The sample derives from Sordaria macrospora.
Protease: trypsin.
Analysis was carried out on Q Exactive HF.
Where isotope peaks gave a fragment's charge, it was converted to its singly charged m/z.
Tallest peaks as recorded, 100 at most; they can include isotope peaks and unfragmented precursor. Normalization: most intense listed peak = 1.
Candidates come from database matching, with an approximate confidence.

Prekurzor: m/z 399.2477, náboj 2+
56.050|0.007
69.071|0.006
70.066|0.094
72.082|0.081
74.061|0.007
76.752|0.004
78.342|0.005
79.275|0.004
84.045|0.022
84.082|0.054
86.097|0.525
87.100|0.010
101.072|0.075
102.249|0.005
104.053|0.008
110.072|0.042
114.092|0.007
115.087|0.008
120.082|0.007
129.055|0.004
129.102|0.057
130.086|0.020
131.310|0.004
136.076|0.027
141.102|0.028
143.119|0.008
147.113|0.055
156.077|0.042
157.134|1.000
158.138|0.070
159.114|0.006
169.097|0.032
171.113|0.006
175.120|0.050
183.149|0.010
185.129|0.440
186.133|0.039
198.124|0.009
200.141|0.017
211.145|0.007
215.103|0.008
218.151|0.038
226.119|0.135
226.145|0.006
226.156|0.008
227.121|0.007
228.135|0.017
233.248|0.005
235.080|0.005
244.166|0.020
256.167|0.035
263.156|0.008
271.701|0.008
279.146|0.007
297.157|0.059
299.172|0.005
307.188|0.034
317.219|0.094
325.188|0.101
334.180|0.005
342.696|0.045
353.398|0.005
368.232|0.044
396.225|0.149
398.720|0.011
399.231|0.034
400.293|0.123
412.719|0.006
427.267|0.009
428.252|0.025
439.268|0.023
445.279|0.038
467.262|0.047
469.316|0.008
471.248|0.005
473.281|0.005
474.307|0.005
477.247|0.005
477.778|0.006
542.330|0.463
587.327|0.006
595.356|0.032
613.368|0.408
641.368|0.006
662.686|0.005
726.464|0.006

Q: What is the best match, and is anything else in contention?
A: AIAPQVAK
Confidence: very high

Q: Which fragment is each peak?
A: a2 (157.134), immonium L/I (86.097), y5 (542.330), b2 (185.129), y6 (613.368), int APQV (396.225), int PQ (226.119), int PQV (325.188), y3 (317.219), immonium P (70.066), immonium V (72.082), immonium Q (101.072), a2 iso1 (158.138), int APQ (297.157), y1-H2O (129.102), y1 (147.113), immonium K-NH3 (84.082), b2 iso1 (186.133), y4 (445.279), y2 (218.151), b3 (256.167), y6++ (307.188), int AP (169.097), int AP-CO (141.102), y4-NH3 (428.252), immonium Q-NH3 (84.045), y1-NH3 (130.086), y2-H2O (200.141), int QV (228.135), immonium L/I iso1 (87.100), int PQ-CO (198.124), y4-H2O (427.267), int VA-CO (143.119), y5-NH3++ (263.156), int PQ iso1 (227.121), int VA (171.113), int QVA (299.172)

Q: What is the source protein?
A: Thioredoxin domain-containing protein (SMACR_04684, A0A8S8ZNI7), residues 73 to 80.

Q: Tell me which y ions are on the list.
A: y1, y2, y3, y4, y5 and y6.

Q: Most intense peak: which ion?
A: The peak at m/z 157.134 is a2: the first 2 residues (AI), charge 1+, minus CO.

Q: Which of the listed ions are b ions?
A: b2 and b3.